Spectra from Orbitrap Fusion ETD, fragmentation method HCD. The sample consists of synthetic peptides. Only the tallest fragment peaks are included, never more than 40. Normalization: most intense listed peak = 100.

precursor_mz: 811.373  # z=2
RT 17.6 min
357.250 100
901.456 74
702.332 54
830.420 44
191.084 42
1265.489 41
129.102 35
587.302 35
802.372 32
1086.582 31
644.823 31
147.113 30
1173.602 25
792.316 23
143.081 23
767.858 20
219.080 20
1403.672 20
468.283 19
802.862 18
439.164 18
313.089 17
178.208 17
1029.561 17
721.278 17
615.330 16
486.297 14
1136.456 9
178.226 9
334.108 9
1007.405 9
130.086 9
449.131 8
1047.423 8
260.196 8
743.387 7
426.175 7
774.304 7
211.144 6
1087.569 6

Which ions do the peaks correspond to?
147.113 y1 +K; 260.196 y2 +L; 357.250 y3 +P; 486.297 y4 +E; 615.330 y5 +E; 743.387 y6 +Q; 830.420 y7 +S; 901.456 y8 +A; 1029.561 y9 +K; 1086.582 y10 +G; 1173.602 y11 +S; 587.302 y11^2; 644.823 y12^2 +D; 1403.672 y13 +D; 702.332 y13^2; 767.858 y14^2 +M; 219.080 b2 +SM; 334.108 b3 +D; 449.131 b4 +D; 721.278 b7 +SGK; 792.316 b8 +A; 1007.405 b10 +SQ; 1136.456 b11 +E; 1265.489 b12 +E; 129.102 y1-H2O; 130.086 y1-NH3; 468.283 y4-H2O; 774.304 b8-H2O; 191.084 a2; 802.372 parent-H2O^2; 802.862 parent-NH3^2; 211.144 internal PL; 1087.569 y10 iso1

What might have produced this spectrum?
1) SMDDSGKASQEEPLK [0.99]

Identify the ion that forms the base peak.
mz=357.250; ion=y3; description=the last 3 residues (PLK), charge 1+

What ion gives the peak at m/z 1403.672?
You are looking at y13 at m/z 1403.672, which corresponds to the last 13 residues (DDSGKASQEEPLK), charge 1+.